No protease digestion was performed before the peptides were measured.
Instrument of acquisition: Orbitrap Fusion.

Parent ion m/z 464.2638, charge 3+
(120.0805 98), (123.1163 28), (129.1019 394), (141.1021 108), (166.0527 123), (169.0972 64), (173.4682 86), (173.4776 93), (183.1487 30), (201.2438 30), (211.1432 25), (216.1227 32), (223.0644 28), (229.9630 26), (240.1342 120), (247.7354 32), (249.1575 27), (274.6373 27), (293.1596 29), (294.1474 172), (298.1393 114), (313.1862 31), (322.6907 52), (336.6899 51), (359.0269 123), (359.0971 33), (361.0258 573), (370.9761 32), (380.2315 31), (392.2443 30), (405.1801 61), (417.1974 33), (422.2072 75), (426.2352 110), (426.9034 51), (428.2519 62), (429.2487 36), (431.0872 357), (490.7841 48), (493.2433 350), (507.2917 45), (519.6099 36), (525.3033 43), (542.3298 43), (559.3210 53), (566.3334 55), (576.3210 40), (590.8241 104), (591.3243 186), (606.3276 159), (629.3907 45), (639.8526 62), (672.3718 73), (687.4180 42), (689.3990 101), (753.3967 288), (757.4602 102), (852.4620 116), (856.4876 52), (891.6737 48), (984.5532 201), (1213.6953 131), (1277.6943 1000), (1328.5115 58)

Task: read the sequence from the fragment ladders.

The precursor has m/z 464.2638 and charge 3+, which gives a neutral mass of 1389.770 Da.

y ions: C-terminus first, starting mass water plus a proton (19.018):
y1 166.0527: +147.0349 = M(+15.99)
y2 294.1474: +128.0947 = K
y3 422.2072: +128.0598 = Q
y4 493.2433: +71.0361 = A
y5 606.3276: +113.0843 = L/I
y6 753.3967: +147.0691 = F
y7 852.4620: +99.0653 = V
y 1277.6943: +425.2323 = an unread stretch
What is left from the last y ion to MH+: 113.08 = L/I

These steps get as far as L<gap 425.2323>VFLAQKM[Oxidation], leaving the gaps open. Any L could be I.

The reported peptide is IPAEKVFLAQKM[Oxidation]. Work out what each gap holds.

425.2323 = PAEK (calculated 425.227)
The peptide's calculated mass is 1389.769 Da.

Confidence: 99%
Ion assignments:
immonium F	120.0805
y1	166.0527
a2	183.1487
b2	211.1432
y2	294.1474
internal PAE	298.1393
internal LAQ	313.1862
y3-NH3	405.1801
y3	422.2072
internal PAEK	426.2352
internal AEKV	428.2519
y4-CH4SO	429.2487
y8²⁺	490.7841
y4	493.2433
internal PAEKV	525.3033
y5-CH4SO	542.3298
y10²⁺	590.8241
y5	606.3276
internal PAEKVF	672.3718
y6-CH4SO	689.3990
y6	753.3967
y7	852.4620
y11-CH4SO	1213.6953
y11	1277.6943